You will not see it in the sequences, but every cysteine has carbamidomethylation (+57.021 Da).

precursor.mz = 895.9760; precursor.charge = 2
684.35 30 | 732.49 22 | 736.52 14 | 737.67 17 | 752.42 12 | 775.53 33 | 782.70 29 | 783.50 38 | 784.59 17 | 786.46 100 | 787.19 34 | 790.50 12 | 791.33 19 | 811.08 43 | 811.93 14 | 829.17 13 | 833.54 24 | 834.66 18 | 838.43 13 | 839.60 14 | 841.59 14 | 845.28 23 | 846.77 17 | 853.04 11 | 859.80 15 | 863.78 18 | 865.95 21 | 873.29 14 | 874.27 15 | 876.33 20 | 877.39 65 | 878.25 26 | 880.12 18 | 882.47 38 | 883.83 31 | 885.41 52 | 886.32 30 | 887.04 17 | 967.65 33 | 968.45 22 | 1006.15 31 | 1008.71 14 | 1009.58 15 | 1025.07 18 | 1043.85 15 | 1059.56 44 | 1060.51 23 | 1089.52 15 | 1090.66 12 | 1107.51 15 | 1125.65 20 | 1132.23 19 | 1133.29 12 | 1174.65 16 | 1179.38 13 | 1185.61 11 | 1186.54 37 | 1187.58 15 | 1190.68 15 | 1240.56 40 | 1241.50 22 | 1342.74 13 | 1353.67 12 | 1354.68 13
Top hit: AVGPILDGDAVVTFNFR, probability 99%
Mass error: +0.6 ppm | Matched intensity: 24% | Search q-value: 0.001 | Precursor neutral mass: 1789.937 Da | Stretches of unproven order: A1-V2, G3-I5, G8-D9, T13-R17
Fragment matches:
m/z 684.35: y5
m/z 783.50: y6
m/z 784.59: y6 isotope
m/z 811.08: y15++
m/z 838.43: b9
m/z 882.47: y7
m/z 887.04: prec-H2O++
m/z 1008.71: b11
m/z 1089.52: b12-H2O
m/z 1090.66: b12-H2O isotope
m/z 1107.51: b12 or y10-H2O
m/z 1125.65: y10
m/z 1190.68: b13-H2O
m/z 1240.56: y11
m/z 1241.50: y11 isotope
m/z 1353.67: y12

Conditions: The specimen is from Ceratopteris richardii. Digested with trypsin. The spectra were recorded on Orbitrap Fusion. Fragment tolerance: 0.5 m/z.